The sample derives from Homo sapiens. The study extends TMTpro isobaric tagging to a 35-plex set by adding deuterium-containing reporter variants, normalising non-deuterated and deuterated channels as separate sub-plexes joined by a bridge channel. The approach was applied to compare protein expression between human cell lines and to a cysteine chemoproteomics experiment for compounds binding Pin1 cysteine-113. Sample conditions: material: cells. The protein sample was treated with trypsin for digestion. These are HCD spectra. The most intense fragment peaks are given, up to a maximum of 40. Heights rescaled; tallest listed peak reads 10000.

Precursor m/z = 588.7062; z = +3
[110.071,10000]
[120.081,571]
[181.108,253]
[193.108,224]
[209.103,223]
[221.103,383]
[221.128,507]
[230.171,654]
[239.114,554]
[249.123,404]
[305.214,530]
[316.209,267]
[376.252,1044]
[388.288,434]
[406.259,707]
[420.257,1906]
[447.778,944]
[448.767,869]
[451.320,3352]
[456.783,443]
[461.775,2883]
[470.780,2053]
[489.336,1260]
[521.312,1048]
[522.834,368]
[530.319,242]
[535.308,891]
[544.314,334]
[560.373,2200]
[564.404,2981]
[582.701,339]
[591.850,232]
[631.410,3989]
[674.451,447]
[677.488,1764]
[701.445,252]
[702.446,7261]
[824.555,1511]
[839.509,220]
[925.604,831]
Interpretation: (+304.21)-AIAAAHTFLLK(+304.21) [very high, 99%]
Calculated monoisotopic mass: 1763.0955 Da | Intensity explained: 89%
Labelled peaks:
110.071,immonium H
120.081,immonium F
181.108,internal AH-CO
209.103,internal AH
221.103,internal HT-H2O
221.128,internal TF-CO
239.114,internal HT
249.123,internal TF
305.214,intact tag
376.252,b1
420.257,b6++
451.320,y1
461.775,b7-H2O++
470.780,b7++
489.336,b2
522.834,y6-H2O++
535.308,b8-H2O++
544.314,b8++
560.373,b3
564.404,y2
582.701,precursor-H2O+++
591.850,b9-H2O++
631.410,b4
674.451,a5
677.488,y3
702.446,b5
824.555,y4
839.509,b6
925.604,y5